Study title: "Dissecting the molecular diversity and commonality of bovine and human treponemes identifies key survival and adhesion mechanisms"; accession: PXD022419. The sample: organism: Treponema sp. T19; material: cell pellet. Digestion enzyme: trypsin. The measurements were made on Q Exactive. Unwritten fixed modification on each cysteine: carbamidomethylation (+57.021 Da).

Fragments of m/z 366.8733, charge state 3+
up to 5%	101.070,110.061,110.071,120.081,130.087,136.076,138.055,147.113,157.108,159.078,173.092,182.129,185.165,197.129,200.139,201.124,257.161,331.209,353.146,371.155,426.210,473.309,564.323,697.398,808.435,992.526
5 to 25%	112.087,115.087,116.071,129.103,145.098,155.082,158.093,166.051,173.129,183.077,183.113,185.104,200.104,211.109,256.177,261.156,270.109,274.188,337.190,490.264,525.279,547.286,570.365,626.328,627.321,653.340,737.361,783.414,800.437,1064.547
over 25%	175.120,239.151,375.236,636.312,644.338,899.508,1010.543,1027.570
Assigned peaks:
644.338  y6
899.508  y8
1010.543  y9-NH3
175.120  y1
375.236  y3
1027.570  y9
183.077  b2-NH3
783.414  y7-NH3
183.113  internal TV-H2O
547.286  y5
800.437  y7
112.087  imm. R-NH3
158.093  y1-NH3
200.104  b2
256.177  y2-H2O
626.328  y6-H2O
270.109  internal PGD
274.188  y2
155.082  internal PG
490.264  y4
173.129  internal TV-CO
101.070  imm. Q
201.124  internal TV
257.161  y2-NH3
157.108  y1-H2O
371.155  internal PGDT
426.210  internal RPGD
Likeliest peptide: AQVRPGDTVR - 99%
Calculated mass: 1097.5942 Da
Precursor mass error: +3.6 ppm
Share of listed intensity explained: 66%
Cleavages seen: 9 of 9
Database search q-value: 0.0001
Source protein: Beta-hydroxyacyl-(Acyl-carrier-protein) dehydratase FabZ (HMPREF9195_00444, A0AA87NTM8)
Residues: 93-102
Measured neutral mass: 1097.598 Da
Order taken from the database: none